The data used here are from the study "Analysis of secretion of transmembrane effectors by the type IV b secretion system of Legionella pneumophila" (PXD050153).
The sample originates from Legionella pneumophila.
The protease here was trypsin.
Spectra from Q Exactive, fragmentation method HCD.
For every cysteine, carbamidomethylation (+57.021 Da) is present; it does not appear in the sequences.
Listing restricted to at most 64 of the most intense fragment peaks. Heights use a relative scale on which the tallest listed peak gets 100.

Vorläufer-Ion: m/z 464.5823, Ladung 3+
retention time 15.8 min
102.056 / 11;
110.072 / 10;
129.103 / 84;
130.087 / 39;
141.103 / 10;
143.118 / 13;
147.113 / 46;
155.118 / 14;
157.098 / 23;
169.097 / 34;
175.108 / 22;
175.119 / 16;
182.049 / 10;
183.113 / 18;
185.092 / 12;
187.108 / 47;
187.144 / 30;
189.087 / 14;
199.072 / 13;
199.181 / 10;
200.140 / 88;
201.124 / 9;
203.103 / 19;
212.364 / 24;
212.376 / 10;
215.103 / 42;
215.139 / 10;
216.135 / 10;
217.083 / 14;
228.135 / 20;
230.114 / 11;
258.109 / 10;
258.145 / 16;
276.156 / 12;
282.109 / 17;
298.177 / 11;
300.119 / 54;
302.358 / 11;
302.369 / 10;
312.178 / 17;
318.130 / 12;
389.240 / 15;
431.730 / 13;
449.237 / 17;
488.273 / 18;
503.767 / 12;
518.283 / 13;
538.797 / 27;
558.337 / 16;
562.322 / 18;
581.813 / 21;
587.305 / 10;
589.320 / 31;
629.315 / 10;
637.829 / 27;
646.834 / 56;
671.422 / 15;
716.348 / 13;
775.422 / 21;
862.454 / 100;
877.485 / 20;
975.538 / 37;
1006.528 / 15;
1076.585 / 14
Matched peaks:
102.056: imm(E)
129.103: y1-H2O
130.087: y1-NH3
147.113: y1
175.108: TT-CO internal
183.113: IS-H2O internal
185.092: TT-H2O internal
187.108: a2
187.144: TI-CO internal
189.087: DT-CO internal
199.072: DT-H2O internal
201.124: IS internal
203.103: TT internal
215.103: b2
215.139: TI internal
216.135: SK internal
217.083: DT internal
258.145: y2-H2O
276.156: y2
300.119: DTT-H2O internal
318.130: DTT internal
389.240: y3
431.730: y7++
488.273: y8++
518.283: y4
538.797: y9++
589.320: y10++
629.315: y5-H2O
637.829: y11-H2O++
646.834: y11++
775.422: y6
862.454: y7
975.538: y8
1076.585: y9
Match: VDTTISKEELEK
Posterior probability: 99%
Not ruled out: none
Calculated monoisotopic mass: 1390.7191 Da
Precursor mass error: +4.3 ppm
Intensity explained: 64%
Backbone bonds with an ion: 10 of 11